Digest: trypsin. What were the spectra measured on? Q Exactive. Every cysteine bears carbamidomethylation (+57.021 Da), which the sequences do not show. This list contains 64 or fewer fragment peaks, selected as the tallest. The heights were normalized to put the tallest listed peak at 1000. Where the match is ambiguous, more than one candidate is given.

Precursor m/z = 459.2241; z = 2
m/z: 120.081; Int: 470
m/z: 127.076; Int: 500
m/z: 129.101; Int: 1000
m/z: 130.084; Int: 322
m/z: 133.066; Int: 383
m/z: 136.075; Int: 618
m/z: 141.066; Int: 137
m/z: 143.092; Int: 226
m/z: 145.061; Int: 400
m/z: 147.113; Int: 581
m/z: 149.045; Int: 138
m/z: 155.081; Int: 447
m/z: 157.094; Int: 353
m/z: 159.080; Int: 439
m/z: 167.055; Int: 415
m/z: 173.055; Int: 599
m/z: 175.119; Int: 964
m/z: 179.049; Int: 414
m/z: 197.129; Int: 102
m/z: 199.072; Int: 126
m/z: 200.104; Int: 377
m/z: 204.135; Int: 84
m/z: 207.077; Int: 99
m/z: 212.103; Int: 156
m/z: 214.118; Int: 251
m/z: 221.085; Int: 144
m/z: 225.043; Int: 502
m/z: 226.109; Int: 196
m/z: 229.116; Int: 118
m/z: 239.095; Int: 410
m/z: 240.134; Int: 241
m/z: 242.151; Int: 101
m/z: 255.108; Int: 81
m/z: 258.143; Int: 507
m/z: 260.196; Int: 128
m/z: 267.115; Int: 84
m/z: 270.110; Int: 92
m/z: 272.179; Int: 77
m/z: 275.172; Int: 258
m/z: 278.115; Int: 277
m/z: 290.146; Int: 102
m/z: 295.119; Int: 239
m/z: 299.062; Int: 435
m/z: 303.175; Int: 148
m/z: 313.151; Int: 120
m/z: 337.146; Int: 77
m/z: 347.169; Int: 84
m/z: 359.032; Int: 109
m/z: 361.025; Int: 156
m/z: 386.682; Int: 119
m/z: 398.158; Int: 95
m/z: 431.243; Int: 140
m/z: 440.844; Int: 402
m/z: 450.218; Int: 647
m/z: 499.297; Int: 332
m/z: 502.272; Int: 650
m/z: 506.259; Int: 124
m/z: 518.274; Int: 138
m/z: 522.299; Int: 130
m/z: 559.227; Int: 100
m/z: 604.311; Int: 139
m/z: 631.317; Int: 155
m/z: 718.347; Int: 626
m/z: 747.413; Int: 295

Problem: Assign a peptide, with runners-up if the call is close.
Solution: QASEAQQR (99%)

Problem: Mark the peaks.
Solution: {"y1": 175.119, "b2": 200.104, "b3-NH3": 270.110, "y2": 303.175, "y7-NH3^2": 386.682, "y3": 431.243, "parent-H2O^2": 450.218, "y4": 502.272, "y5": 631.317, "y6": 718.347}

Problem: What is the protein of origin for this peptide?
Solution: Laminin subunit beta-2 (LAMB2, P55268), residues 1483 to 1490.

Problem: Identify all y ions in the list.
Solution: y1, y2, y3, y4, y5 and y6.

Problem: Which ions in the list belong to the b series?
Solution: b2.